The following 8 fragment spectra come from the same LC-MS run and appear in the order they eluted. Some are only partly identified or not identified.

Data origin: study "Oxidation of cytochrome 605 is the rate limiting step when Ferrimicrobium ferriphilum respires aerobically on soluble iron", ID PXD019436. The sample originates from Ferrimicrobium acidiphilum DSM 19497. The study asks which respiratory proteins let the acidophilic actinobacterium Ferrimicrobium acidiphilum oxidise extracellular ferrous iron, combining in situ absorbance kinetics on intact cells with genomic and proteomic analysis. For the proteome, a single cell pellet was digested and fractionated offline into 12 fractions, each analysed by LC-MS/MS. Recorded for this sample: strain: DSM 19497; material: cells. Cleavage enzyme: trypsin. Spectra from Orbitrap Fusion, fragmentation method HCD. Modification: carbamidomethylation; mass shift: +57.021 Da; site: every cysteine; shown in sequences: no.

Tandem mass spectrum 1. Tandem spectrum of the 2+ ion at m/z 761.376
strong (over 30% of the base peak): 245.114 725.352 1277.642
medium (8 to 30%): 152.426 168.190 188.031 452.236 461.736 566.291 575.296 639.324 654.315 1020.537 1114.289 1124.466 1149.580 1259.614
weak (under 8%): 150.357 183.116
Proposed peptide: EHHLHAPVVEQPE 90%
What each peak is:
245.114	y2
1277.642	b11
725.352	b6
1149.580	b10
639.324	b11²⁺
575.296	b10²⁺
1020.537	b9
566.291	b10-H2O²⁺
452.236	b8-H2O²⁺
654.315	b5

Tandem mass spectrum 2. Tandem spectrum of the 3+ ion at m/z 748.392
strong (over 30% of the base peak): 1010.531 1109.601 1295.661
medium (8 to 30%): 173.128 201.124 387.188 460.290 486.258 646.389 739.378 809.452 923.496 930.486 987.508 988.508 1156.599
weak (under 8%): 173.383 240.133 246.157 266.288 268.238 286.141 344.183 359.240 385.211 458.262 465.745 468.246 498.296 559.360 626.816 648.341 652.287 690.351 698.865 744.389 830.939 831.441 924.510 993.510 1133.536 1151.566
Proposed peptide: SISLGDLDWLPASQ[Deamidated]AESLIAR 35% or SISLGDLDWLPASQAESLIAR as its M+1 isotope 10%
What each peak is, assuming the first:
201.124	b2
173.128	a2
559.360	y5
458.262	b5
246.157	y2
359.240	y3

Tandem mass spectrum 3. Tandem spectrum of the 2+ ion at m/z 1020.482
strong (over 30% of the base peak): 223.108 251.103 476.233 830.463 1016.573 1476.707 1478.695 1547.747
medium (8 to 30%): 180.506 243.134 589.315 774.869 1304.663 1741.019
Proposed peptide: SYLEAN[Deamidated]GCQSVQLLAEEK 90%
What each peak is:
1476.707	y13
251.103	b2
1547.747	y14
476.233	y4
1016.573	y9
223.108	a2
830.463	y7
589.315	y5
1304.663	y11
243.134	int(LE)

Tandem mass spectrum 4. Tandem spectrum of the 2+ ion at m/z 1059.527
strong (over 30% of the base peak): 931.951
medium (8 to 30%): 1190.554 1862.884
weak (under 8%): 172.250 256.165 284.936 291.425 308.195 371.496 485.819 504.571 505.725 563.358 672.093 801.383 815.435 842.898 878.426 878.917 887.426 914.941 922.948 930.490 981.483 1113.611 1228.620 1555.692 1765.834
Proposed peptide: GVVPPIGAEAAHLGVDGDNSTAA 60%
What each peak is:
931.951	y20²⁺
1862.884	y20
922.948	y20-H2O²⁺
1555.692	y17
1765.834	y19
981.483	y21²⁺
256.165	b3
308.195	int(PPI)
563.358	b6

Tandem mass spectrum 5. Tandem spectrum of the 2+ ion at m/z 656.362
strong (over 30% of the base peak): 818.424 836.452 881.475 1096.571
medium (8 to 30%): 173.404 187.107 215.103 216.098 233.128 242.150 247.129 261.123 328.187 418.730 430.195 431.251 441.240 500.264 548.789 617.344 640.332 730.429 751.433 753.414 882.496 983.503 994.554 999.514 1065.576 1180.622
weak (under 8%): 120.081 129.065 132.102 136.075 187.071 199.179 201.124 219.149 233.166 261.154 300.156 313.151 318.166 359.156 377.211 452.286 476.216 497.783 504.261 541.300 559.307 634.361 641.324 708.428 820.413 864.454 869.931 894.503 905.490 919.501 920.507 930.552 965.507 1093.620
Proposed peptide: DKDAPILQIADL 99%
What each peak is:
881.475	b8
753.414	b7
247.129	y2
994.554	b9
1180.622	b11
640.332	b6
430.195	b4
441.240	b8²⁺
431.251	y4
300.156	y3-H2O
132.102	y1
377.211	b7²⁺
541.300	y5-H2O
497.783	b9²⁺
452.286	int(PILQ)
318.166	y3
864.454	b8-NH3
359.156	b3
559.307	y5

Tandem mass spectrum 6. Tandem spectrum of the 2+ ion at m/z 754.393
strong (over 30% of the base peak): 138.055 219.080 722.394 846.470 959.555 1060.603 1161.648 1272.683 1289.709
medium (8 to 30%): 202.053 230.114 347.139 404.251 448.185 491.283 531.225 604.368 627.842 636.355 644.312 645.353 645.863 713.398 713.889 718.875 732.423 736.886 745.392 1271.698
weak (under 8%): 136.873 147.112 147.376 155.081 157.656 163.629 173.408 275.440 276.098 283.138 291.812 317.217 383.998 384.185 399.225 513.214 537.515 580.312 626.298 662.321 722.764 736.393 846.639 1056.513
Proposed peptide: AM[Oxidation]QTTINQLSSGLK 99%
What each peak is:
846.470	y8
1060.603	y10
1289.709	y12
1161.648	y11
959.555	y9
722.394	parent-CH4SO²⁺
219.080	b2
1272.683	y12-NH3
636.355	y12-H2O²⁺
745.392	parent-H2O²⁺
491.283	y5
347.139	b3
604.368	y6
645.353	y12²⁺
448.185	b4
732.423	y7
404.251	y4
531.225	b5-H2O
644.312	b6-H2O
230.114	int(QT)
1271.698	y12-H2O
718.875	y13²⁺
147.112	y1
283.138	b3-CH4SO
317.217	y3
662.321	b6
155.081	b2-CH4SO

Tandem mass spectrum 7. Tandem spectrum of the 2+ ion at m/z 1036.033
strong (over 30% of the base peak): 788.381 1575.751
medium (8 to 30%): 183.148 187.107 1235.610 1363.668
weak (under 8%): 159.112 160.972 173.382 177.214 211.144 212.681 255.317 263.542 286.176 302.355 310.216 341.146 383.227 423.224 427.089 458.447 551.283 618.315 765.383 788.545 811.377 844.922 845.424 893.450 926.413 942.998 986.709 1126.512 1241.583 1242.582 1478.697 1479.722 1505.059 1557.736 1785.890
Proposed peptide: SVVPLPN[Deamidated]GAPLVDFVDDSTK 90%
What each peak is:
788.381	y15²⁺
1575.751	y15
1235.610	y11
1363.668	y13
183.148	int(PL-CO)
187.107	b2
926.413	y8
1785.890	y17
893.450	y17²⁺
211.144	int(PL)
1557.736	y15-H2O
811.377	y7
1478.697	y14
341.146	int(PN[Deamidated]GA)
383.227	b4
845.424	y16²⁺ 13C
551.283	int(PLPN[Deamidated]GA)
844.922	y16²⁺
159.112	a2
618.315	y11²⁺
286.176	b3
423.224	int(PLPN[Deamidated])

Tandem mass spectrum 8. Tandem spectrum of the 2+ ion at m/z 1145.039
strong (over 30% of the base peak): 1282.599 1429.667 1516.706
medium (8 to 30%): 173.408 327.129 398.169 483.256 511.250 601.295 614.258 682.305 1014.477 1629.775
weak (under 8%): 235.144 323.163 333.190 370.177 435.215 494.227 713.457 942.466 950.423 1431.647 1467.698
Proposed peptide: VYPDNALSFPENFLSMMWK 90%
What each peak is:
1282.599	y10
1516.706	y12
1429.667	y11
398.169	int(PDNA)
1629.775	y13
682.305	y5
511.250	int(PDNAL)
327.129	int(PDN)
601.295	int(PENFL)
333.190	y2
942.466	y7
235.144	a2